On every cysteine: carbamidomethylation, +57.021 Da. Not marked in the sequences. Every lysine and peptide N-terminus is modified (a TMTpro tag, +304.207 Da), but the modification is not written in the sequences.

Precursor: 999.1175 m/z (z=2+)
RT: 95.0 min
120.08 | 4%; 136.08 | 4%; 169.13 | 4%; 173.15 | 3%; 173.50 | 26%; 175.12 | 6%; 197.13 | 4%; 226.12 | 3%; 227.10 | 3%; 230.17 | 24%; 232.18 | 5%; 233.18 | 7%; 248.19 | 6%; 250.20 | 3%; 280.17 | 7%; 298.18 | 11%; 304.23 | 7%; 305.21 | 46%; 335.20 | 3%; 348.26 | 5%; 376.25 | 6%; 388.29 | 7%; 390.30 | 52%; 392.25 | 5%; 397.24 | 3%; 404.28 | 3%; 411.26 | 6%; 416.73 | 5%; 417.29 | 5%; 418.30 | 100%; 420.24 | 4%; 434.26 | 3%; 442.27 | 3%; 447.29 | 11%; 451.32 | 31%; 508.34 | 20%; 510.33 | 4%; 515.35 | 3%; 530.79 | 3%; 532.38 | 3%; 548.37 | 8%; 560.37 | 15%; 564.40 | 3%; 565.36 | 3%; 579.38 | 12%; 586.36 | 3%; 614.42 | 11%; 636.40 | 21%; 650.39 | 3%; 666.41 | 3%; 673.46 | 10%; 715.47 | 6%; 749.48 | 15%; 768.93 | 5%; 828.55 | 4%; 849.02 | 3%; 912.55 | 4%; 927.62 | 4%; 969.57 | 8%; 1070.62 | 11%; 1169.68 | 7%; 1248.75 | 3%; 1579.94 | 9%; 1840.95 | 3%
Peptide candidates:
* IPVTIVTGYLGAGK - 99%
PTMs: only the fixed ones | Chemical formula: C81[13C]14H159N17[15N]4O24 | Calculated monoisotopic mass: 1996.2218 Da | Error: -0.7 ppm | Backbone bonds with an ion: 13 of 13 | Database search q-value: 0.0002 | Neutral mass: 1996.220 Da | Stretches of unproven order: none
Labelled peaks: {"451.32": "y1", "508.34": "y2", "579.38": "y3", "636.40": "y4", "749.48": "y5", "912.55": "y6", "969.57": "y7", "1070.62": "y8", "1169.68": "y9", "1579.94": "y13", "418.30": "b1", "515.35": "b2", "614.42": "b3", "715.47": "b4", "828.55": "b5", "927.62": "b6", "1248.75": "b9", "390.30": "a1", "169.13": "internal PV-CO", "197.13": "internal PV", "280.17": "internal PVT-H2O", "298.18": "internal PVT", "411.26": "internal PVTI", "510.33": "internal PVTIV", "136.08": "imm(Y)", "305.21": "cleaved tag"}

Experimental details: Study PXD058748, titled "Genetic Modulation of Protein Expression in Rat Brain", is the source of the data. Organism(s): Rattus norvegicus. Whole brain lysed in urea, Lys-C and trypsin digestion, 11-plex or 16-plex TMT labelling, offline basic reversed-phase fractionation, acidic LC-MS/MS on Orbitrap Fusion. The sample: material: whole brain. The digesting enzyme was trypsin. The instrument was Orbitrap Fusion, and the fragmentation method was HCD.